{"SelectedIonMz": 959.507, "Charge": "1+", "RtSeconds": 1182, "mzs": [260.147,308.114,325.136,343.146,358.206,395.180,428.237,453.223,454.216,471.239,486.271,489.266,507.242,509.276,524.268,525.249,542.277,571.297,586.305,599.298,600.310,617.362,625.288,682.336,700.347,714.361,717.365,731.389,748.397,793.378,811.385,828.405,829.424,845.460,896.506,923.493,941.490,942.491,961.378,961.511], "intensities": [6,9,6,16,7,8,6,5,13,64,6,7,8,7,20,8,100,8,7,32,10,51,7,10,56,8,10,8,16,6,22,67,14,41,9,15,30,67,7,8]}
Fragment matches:
m/z 489.266: y5
m/z 617.362: y6 +K
m/z 748.397: y7 +M
m/z 845.460: y8 +P
m/z 343.146: b3 +NPM
m/z 471.239: b4 +K
m/z 542.277: b5 +A
m/z 599.298: b6 +G
m/z 700.347: b7 +T
m/z 828.405: b8 +Q
m/z 454.216: b4-NH3
m/z 524.268: b5-H2O
m/z 525.249: b5-NH3
m/z 682.336: b7-H2O
m/z 811.385: b8-NH3
m/z 571.297: a6
m/z 941.490: precursor-H2O
m/z 260.147: internal MK
m/z 358.206: internal KAGT
m/z 428.237: internal PMKA
m/z 586.305: internal PMKAGT
m/z 600.310: b6 iso1
Best candidate: NPMKAGTQL
Certainty: confident, 99%
Other contenders: none found
Modifications: none
Calculated monoisotopic mass: 958.4906 Da
Explained intensity: 74%
Backbone bonds with an ion: 8 of 8
Species: Homo sapiens
Order taken from the database: none

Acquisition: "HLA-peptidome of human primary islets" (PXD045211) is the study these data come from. The material is from Homo sapiens. Sample details: material: pancreatic islets; clinical group: non-diabetic donor; treatment: none (untreated); extract: HLA class I-bound peptides (W6/32 immunoprecipitation). Take into account that no protease digestion was applied to these peptides. The instrument in this experiment was timsTOF SCP.